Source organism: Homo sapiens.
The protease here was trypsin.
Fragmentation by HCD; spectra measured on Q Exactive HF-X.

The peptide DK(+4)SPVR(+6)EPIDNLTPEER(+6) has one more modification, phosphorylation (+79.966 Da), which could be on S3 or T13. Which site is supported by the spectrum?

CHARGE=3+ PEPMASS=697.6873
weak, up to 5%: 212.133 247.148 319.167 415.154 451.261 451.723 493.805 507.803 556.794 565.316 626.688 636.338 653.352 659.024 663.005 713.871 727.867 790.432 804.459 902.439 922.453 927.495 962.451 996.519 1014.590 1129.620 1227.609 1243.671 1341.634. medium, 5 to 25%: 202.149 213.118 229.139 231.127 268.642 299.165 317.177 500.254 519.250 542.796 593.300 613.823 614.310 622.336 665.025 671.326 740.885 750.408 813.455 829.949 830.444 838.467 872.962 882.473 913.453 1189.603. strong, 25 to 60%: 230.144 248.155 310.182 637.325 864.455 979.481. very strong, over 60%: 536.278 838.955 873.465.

Judged by y5 at 637.325, y14++ at 838.955 and y7 at 864.455, the fit is to S3 and not to T13. Localized to S3: DK(+4)S(ph)PVR(+6)EPIDNLTPEER(+6).

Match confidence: 0.99
Ion assignments:
  873.47 y15-H3PO4++
  838.96 y14++
  536.28 y4
  637.33 y5
  864.46 y7
  248.16 b2
  230.14 b2-H2O
  979.48 y8
  310.18 y2
  750.41 y6
  665.03 parent-H3PO4+++
  317.18 b3-H3PO4
  268.64 y4++
  830.44 y14-NH3++
  671.33 b11++
  614.31 b10++
  622.34 b11-H3PO4++
  519.25 y4-NH3
  500.25 b8++
  829.95 y14-H2O++
  913.45 y15-H2O++
  231.13 b2-NH3
  1129.62 b10-H3PO4
  902.44 b7
  1341.63 b11
  790.43 y13++
  451.72 b7++
  727.87 b12++
  922.45 y15++
  565.32 b10-H3PO4++
  319.17 y5++
  556.79 b9++
  507.80 b9-H3PO4++
  962.45 y8-NH3
  1243.67 b11-H3PO4
  804.46 b7-H3PO4
  1227.61 b10
  1014.59 b9-H3PO4
  415.15 b3
  451.26 b8-H3PO4++